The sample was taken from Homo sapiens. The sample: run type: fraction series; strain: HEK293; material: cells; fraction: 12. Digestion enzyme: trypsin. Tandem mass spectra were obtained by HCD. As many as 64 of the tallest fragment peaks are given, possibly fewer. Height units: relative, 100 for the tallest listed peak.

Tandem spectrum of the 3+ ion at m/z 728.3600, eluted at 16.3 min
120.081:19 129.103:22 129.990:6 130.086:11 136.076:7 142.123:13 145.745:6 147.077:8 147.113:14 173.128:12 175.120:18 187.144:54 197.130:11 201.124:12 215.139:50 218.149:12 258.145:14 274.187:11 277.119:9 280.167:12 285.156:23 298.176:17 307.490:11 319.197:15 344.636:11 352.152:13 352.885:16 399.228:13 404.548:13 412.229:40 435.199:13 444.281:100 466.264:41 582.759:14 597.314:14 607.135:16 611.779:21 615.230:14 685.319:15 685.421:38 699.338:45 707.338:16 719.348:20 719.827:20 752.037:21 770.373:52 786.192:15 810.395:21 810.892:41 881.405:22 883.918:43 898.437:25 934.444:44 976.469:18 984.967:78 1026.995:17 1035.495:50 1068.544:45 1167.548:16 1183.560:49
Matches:
  ITTTFGEHLN(+0.98)AVQASAEHQK	0.99
Modified residues: deamidation on N10
Chemical formula: C94H147N27O33
Explained intensity: 57%
Bond coverage: 12 of 19
Source protein: Nucleoporin NDC1 (NDC1, Q9BTX1)
Protein positions: 645-664
Taxon: Homo sapiens
Measured neutral mass: 2182.058 Da
Peak labels: 120.081 -> imm(F); 129.103 -> y1-H2O; 130.086 -> y1-NH3; 147.113 -> y1; 187.144 -> a2; 197.130 -> b2-H2O; 215.139 -> b2; 258.145 -> y2-NH3; 298.176 -> b3-H2O; 399.228 -> b4-H2O; 412.229 -> y3; 699.338 -> y6; 770.373 -> y7; 810.395 -> y15++; 810.892 -> y15++ M+1; 881.405 -> y8-NH3; 883.918 -> y16++; 898.437 -> y8; 934.444 -> y17++; 976.469 -> y18-NH3++; 984.967 -> y18++; 1026.995 -> y19-NH3++; 1035.495 -> y19++; 1068.544 -> y10; 1183.560 -> y11